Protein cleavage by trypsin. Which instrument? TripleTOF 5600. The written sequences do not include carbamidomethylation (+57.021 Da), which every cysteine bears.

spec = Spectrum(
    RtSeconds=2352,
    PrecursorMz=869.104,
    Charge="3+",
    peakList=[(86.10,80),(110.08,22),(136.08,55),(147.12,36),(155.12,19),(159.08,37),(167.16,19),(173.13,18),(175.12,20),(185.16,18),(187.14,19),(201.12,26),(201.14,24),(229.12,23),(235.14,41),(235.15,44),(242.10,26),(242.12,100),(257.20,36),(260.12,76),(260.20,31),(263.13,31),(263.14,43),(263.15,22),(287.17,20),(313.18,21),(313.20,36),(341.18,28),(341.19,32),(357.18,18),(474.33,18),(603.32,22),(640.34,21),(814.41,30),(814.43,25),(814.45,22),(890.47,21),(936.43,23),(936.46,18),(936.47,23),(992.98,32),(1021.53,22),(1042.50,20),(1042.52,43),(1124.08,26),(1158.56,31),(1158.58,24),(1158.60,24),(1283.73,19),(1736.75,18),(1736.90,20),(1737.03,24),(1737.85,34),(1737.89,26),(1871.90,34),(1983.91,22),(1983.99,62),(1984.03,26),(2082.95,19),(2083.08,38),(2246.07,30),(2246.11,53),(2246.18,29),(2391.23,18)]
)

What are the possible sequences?
TGTVYVLDEPTTGLHMSDVDTLLK, 0.99

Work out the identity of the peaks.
[(86.10, "Imm-L/I"), (136.08, "Imm-Y"), (187.14, "y3++"), (242.12, "b3-H2O+"), (260.12, "b3+"), (260.20, "y2+"), (341.18, "b4-H2O+"), (474.33, "y4+"), (603.32, "b6-H2O+"), (814.43, "y15++"), (890.47, "y8+"), (936.46, "y17++"), (992.98, "y18++"), (1021.53, "y9+"), (1042.52, "y19++"), (1124.08, "y20++"), (1158.56, "b11-H2O+"), (1158.58, "y10+"), (1871.90, "y17+")]

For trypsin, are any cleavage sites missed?
Zero.

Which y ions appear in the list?
y2, y3, y4, y8, y9, y10, y15, y17, y18, y19 and y20.